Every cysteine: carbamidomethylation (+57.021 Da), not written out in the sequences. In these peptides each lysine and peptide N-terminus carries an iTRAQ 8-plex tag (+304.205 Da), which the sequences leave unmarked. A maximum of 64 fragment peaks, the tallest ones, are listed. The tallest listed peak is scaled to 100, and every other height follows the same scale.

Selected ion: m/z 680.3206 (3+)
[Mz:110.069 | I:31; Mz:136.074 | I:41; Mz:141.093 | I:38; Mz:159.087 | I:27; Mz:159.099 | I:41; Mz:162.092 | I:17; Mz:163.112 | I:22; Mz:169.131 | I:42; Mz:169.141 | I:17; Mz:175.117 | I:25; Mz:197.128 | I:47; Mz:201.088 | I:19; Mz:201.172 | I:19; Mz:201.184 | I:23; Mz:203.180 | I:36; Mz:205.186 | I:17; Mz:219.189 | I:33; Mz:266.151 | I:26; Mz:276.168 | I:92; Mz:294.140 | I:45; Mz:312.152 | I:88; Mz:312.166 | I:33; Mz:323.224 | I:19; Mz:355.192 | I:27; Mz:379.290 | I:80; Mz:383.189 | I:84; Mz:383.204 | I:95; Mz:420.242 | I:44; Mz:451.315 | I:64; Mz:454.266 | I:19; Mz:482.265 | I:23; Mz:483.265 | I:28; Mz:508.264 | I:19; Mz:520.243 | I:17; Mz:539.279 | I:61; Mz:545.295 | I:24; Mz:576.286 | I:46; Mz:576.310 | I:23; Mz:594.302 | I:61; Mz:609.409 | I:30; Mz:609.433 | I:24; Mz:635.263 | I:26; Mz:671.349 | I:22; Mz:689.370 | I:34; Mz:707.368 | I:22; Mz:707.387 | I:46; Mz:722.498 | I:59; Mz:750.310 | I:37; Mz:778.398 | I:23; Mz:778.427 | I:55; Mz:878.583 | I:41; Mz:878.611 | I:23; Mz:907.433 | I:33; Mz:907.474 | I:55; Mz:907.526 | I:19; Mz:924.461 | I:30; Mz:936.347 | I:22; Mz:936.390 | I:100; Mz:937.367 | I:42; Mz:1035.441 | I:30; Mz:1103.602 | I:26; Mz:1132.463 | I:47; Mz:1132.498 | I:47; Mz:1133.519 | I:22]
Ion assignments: 175.117 is y1, 276.168 is y2, 520.243 is y4, 635.263 is y5, 1035.441 is y8, 1132.498 is y9, 420.242 is b1, 594.302 is b3, 707.387 is b4, 778.427 is b5, 907.474 is b6, 1103.602 is b8, 576.286 is b3-H2O, 689.370 is b4-H2O
Candidate peptides:
1. DSSIAEPVWDDEDTR, 99%
Mods: only the fixed ones
Elemental formula: C79[13C]7H131N22[15N]O34
Error: -1.7 ppm
Intensity explained: 25%
Measured neutral mass: 2037.940 Da

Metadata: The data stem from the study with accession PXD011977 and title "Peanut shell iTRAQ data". The specimen is from Arachis hypogaea. Experimental condition: run type: fraction series; material: shell; extract: high-pH reversed-phase peptide fraction; itraq channels: mixed treatment conditions. The protease here was trypsin. Recorded on TripleTOF 5600.